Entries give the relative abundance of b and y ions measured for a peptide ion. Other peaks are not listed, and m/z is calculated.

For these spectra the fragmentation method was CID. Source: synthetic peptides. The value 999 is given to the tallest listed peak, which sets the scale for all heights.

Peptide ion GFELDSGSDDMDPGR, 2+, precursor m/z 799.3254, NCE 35
Mz: 232.140 | relInt: 22 | annotation: y2
Mz: 329.193 | relInt: 881 | annotation: y3
Mz: 334.140 | relInt: 97 | annotation: b3
Mz: 403.161 | relInt: 79 | annotation: y7++
Mz: 444.220 | relInt: 241 | annotation: y4
Mz: 447.224 | relInt: 115 | annotation: b4
Mz: 475.188 | relInt: 78 | annotation: y9++
Mz: 518.704 | relInt: 66 | annotation: y10++
Mz: 562.251 | relInt: 186 | annotation: b5
Mz: 575.261 | relInt: 175 | annotation: y5
Mz: 576.217 | relInt: 104 | annotation: y11++
Mz: 632.759 | relInt: 140 | annotation: y12++
Mz: 649.283 | relInt: 340 | annotation: b6
Mz: 690.288 | relInt: 215 | annotation: y6
Mz: 697.280 | relInt: 304 | annotation: y13++
Mz: 706.304 | relInt: 330 | annotation: b7
Mz: 770.815 | relInt: 424 | annotation: y14++
Mz: 793.336 | relInt: 46 | annotation: b8
Mz: 805.315 | relInt: 117 | annotation: y7
Mz: 892.346 | relInt: 223 | annotation: y8
Mz: 908.363 | relInt: 112 | annotation: b9
Mz: 949.368 | relInt: 622 | annotation: y9
Mz: 1023.390 | relInt: 94 | annotation: b10
Mz: 1036.400 | relInt: 586 | annotation: y10
Mz: 1151.427 | relInt: 493 | annotation: y11
Mz: 1154.431 | relInt: 309 | annotation: b11
Mz: 1264.511 | relInt: 135 | annotation: y12
Mz: 1269.458 | relInt: 999 | annotation: b12
Mz: 1366.510 | relInt: 13 | annotation: b13
Mz: 1393.554 | relInt: 31 | annotation: y13
Mz: 1423.532 | relInt: 185 | annotation: b14

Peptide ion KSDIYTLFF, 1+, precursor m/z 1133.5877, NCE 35
Mz: 331.161 | relInt: 5 | annotation: b3
Mz: 426.239 | relInt: 17 | annotation: y3
Mz: 444.245 | relInt: 41 | annotation: b4
Mz: 527.286 | relInt: 25 | annotation: y4
Mz: 607.309 | relInt: 158 | annotation: b5
Mz: 690.350 | relInt: 127 | annotation: y5
Mz: 708.356 | relInt: 147 | annotation: b6
Mz: 803.434 | relInt: 331 | annotation: y6
Mz: 821.440 | relInt: 762 | annotation: b7
Mz: 968.509 | relInt: 999 | annotation: b8
Mz: 1005.493 | relInt: 2 | annotation: y8

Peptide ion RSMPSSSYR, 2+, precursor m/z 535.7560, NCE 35
Mz: 175.119 | relInt: 452 | annotation: y1
Mz: 244.140 | relInt: 69 | annotation: b2
Mz: 280.136 | relInt: 5 | annotation: b5++
Mz: 300.143 | relInt: 10 | annotation: y5++
Mz: 338.182 | relInt: 46 | annotation: y2
Mz: 367.169 | relInt: 5 | annotation: b7++
Mz: 375.181 | relInt: 174 | annotation: b3
Mz: 414.189 | relInt: 13 | annotation: y7++
Mz: 425.214 | relInt: 39 | annotation: y3
Mz: 448.700 | relInt: 57 | annotation: b8++
Mz: 457.705 | relInt: 46 | annotation: y8++
Mz: 472.234 | relInt: 62 | annotation: b4
Mz: 559.266 | relInt: 131 | annotation: b5
Mz: 599.278 | relInt: 29 | annotation: y5
Mz: 646.298 | relInt: 149 | annotation: b6
Mz: 696.331 | relInt: 334 | annotation: y6
Mz: 733.330 | relInt: 345 | annotation: b7
Mz: 827.372 | relInt: 493 | annotation: y7
Mz: 896.393 | relInt: 842 | annotation: b8
Mz: 914.404 | relInt: 999 | annotation: y8

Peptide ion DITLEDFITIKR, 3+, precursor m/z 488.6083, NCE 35
Mz: 152.111 | relInt: 4 | annotation: y2++
Mz: 175.119 | relInt: 29 | annotation: y1
Mz: 208.653 | relInt: 8 | annotation: y3++
Mz: 229.118 | relInt: 999 | annotation: b2
Mz: 259.176 | relInt: 94 | annotation: y4++
Mz: 303.214 | relInt: 36 | annotation: y2
Mz: 315.719 | relInt: 39 | annotation: y5++
Mz: 330.166 | relInt: 246 | annotation: b3
Mz: 389.253 | relInt: 317 | annotation: y6++
Mz: 416.298 | relInt: 51 | annotation: y3
Mz: 443.250 | relInt: 95 | annotation: b4
Mz: 446.766 | relInt: 189 | annotation: y7++
Mz: 511.287 | relInt: 598 | annotation: y8++
Mz: 517.346 | relInt: 123 | annotation: y4
Mz: 567.830 | relInt: 816 | annotation: y9++
Mz: 572.293 | relInt: 23 | annotation: b5
Mz: 630.430 | relInt: 10 | annotation: y5
Mz: 645.353 | relInt: 17 | annotation: b11++
Mz: 687.320 | relInt: 18 | annotation: b6
Mz: 777.498 | relInt: 18 | annotation: y6
Mz: 834.388 | relInt: 9 | annotation: b7
Mz: 892.525 | relInt: 4 | annotation: y7
Mz: 947.472 | relInt: 8 | annotation: b8
Mz: 1021.568 | relInt: 3 | annotation: y8
Mz: 1048.520 | relInt: 1 | annotation: b9
Mz: 1134.652 | relInt: 2 | annotation: y9

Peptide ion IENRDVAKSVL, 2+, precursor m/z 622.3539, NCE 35
Mz: 231.170 | relInt: 18 | annotation: y2
Mz: 243.134 | relInt: 34 | annotation: b2
Mz: 259.171 | relInt: 1 | annotation: y5++
Mz: 314.656 | relInt: 4 | annotation: b5++
Mz: 318.202 | relInt: 23 | annotation: y3
Mz: 357.177 | relInt: 8 | annotation: b3
Mz: 364.190 | relInt: 4 | annotation: b6++
Mz: 366.219 | relInt: 3 | annotation: y7++
Mz: 399.709 | relInt: 5 | annotation: b7++
Mz: 446.297 | relInt: 102 | annotation: y4
Mz: 463.756 | relInt: 298 | annotation: b8++
Mz: 501.291 | relInt: 453 | annotation: y9++
Mz: 507.272 | relInt: 645 | annotation: b9++
Mz: 513.278 | relInt: 69 | annotation: b4
Mz: 517.334 | relInt: 64 | annotation: y5
Mz: 556.807 | relInt: 999 | annotation: b10++
Mz: 565.812 | relInt: 170 | annotation: y10++
Mz: 616.403 | relInt: 18 | annotation: y6
Mz: 628.305 | relInt: 110 | annotation: b5
Mz: 727.373 | relInt: 221 | annotation: b6
Mz: 731.430 | relInt: 11 | annotation: y7
Mz: 798.410 | relInt: 632 | annotation: b7
Mz: 887.531 | relInt: 9 | annotation: y8
Mz: 926.505 | relInt: 511 | annotation: b8
Mz: 1001.574 | relInt: 18 | annotation: y9
Mz: 1013.537 | relInt: 22 | annotation: b9
Mz: 1112.606 | relInt: 6 | annotation: b10
Mz: 1130.616 | relInt: 3 | annotation: y10

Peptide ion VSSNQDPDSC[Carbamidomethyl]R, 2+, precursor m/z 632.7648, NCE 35
Mz: 187.108 | relInt: 33 | annotation: b2
Mz: 335.150 | relInt: 107 | annotation: y2
Mz: 375.148 | relInt: 9 | annotation: y6++
Mz: 388.183 | relInt: 65 | annotation: b4
Mz: 422.182 | relInt: 999 | annotation: y3
Mz: 439.177 | relInt: 112 | annotation: y7++
Mz: 496.199 | relInt: 153 | annotation: y8++
Mz: 516.241 | relInt: 207 | annotation: b5
Mz: 537.209 | relInt: 247 | annotation: y4
Mz: 539.715 | relInt: 567 | annotation: y9++
Mz: 583.231 | relInt: 250 | annotation: y10++
Mz: 728.321 | relInt: 77 | annotation: b7
Mz: 749.288 | relInt: 731 | annotation: y6
Mz: 843.348 | relInt: 117 | annotation: b8
Mz: 877.347 | relInt: 407 | annotation: y7
Mz: 930.380 | relInt: 7 | annotation: b9
Mz: 991.390 | relInt: 67 | annotation: y8
Mz: 1078.422 | relInt: 138 | annotation: y9
Mz: 1090.411 | relInt: 133 | annotation: b10
Mz: 1165.454 | relInt: 38 | annotation: y10

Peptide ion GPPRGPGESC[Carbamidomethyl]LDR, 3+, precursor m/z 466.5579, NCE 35
Mz: 145.577 | relInt: 1 | annotation: y2++
Mz: 155.081 | relInt: 35 | annotation: b2
Mz: 175.119 | relInt: 21 | annotation: y1
Mz: 202.119 | relInt: 4 | annotation: y3++
Mz: 204.621 | relInt: 1 | annotation: b4++
Mz: 233.132 | relInt: 2 | annotation: b5++
Mz: 252.134 | relInt: 3 | annotation: b3
Mz: 282.134 | relInt: 14 | annotation: y4++
Mz: 290.146 | relInt: 18 | annotation: y2
Mz: 310.169 | relInt: 4 | annotation: b7++
Mz: 325.650 | relInt: 29 | annotation: y5++
Mz: 374.690 | relInt: 36 | annotation: b8++
Mz: 390.171 | relInt: 4 | annotation: y6++
Mz: 403.230 | relInt: 49 | annotation: y3
Mz: 408.235 | relInt: 17 | annotation: b4
Mz: 418.206 | relInt: 43 | annotation: b9++
Mz: 418.682 | relInt: 43 | annotation: y7++
Mz: 467.208 | relInt: 1 | annotation: y8++
Mz: 495.719 | relInt: 10 | annotation: y9++
Mz: 498.222 | relInt: 23 | annotation: b10++
Mz: 554.764 | relInt: 7 | annotation: b11++
Mz: 562.310 | relInt: 2 | annotation: b6
Mz: 563.261 | relInt: 44 | annotation: y4
Mz: 573.770 | relInt: 15 | annotation: y10++
Mz: 612.277 | relInt: 26 | annotation: b12++
Mz: 619.331 | relInt: 10 | annotation: b7
Mz: 622.296 | relInt: 999 | annotation: y11++
Mz: 650.293 | relInt: 50 | annotation: y5
Mz: 670.822 | relInt: 5 | annotation: y12++
Mz: 748.374 | relInt: 24 | annotation: b8
Mz: 779.335 | relInt: 5 | annotation: y6
Mz: 835.406 | relInt: 4 | annotation: b9
Mz: 836.357 | relInt: 7 | annotation: y7
Mz: 933.409 | relInt: 1 | annotation: y8
Mz: 990.431 | relInt: 2 | annotation: y9
Mz: 995.436 | relInt: 1 | annotation: b10
Mz: 1108.520 | relInt: 1 | annotation: b11

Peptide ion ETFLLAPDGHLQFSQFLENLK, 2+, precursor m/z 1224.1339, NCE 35
Mz: 374.240 | relInt: 29 | annotation: y3
Mz: 378.166 | relInt: 12 | annotation: b3
Mz: 491.250 | relInt: 27 | annotation: b4
Mz: 503.282 | relInt: 40 | annotation: y4
Mz: 541.269 | relInt: 10 | annotation: b10++
Mz: 604.334 | relInt: 42 | annotation: b5
Mz: 616.366 | relInt: 49 | annotation: y5
Mz: 627.330 | relInt: 4 | annotation: y10++
Mz: 675.371 | relInt: 64 | annotation: b6
Mz: 683.872 | relInt: 5 | annotation: y11++
Mz: 735.375 | relInt: 5 | annotation: b13++
Mz: 752.401 | relInt: 22 | annotation: y12++
Mz: 763.435 | relInt: 68 | annotation: y6
Mz: 772.424 | relInt: 9 | annotation: b7
Mz: 780.912 | relInt: 55 | annotation: y13++
Mz: 838.426 | relInt: 11 | annotation: y14++
Mz: 886.952 | relInt: 238 | annotation: y15++
Mz: 887.451 | relInt: 253 | annotation: b8
Mz: 891.493 | relInt: 33 | annotation: y7
Mz: 916.454 | relInt: 15 | annotation: b16++
Mz: 922.471 | relInt: 414 | annotation: y16++
Mz: 944.472 | relInt: 10 | annotation: b9
Mz: 972.996 | relInt: 5 | annotation: b17++
Mz: 978.525 | relInt: 209 | annotation: y8
Mz: 979.013 | relInt: 209 | annotation: y17++
Mz: 1035.555 | relInt: 121 | annotation: y18++
Mz: 1037.518 | relInt: 20 | annotation: b18++
Mz: 1081.531 | relInt: 91 | annotation: b10
Mz: 1094.539 | relInt: 30 | annotation: b19++
Mz: 1109.089 | relInt: 49 | annotation: y19++
Mz: 1125.594 | relInt: 161 | annotation: y9
Mz: 1151.081 | relInt: 98 | annotation: b20++
Mz: 1159.613 | relInt: 47 | annotation: y20++
Mz: 1194.615 | relInt: 89 | annotation: b11
Mz: 1253.652 | relInt: 137 | annotation: y10
Mz: 1322.674 | relInt: 90 | annotation: b12
Mz: 1366.737 | relInt: 159 | annotation: y11
Mz: 1469.742 | relInt: 62 | annotation: b13
Mz: 1503.795 | relInt: 59 | annotation: y12
Mz: 1556.774 | relInt: 26 | annotation: b14
Mz: 1560.817 | relInt: 247 | annotation: y13
Mz: 1675.844 | relInt: 38 | annotation: y14
Mz: 1684.833 | relInt: 44 | annotation: b15
Mz: 1772.897 | relInt: 999 | annotation: y15
Mz: 1831.901 | relInt: 40 | annotation: b16
Mz: 1843.934 | relInt: 249 | annotation: y16
Mz: 1944.985 | relInt: 41 | annotation: b17
Mz: 1957.018 | relInt: 47 | annotation: y17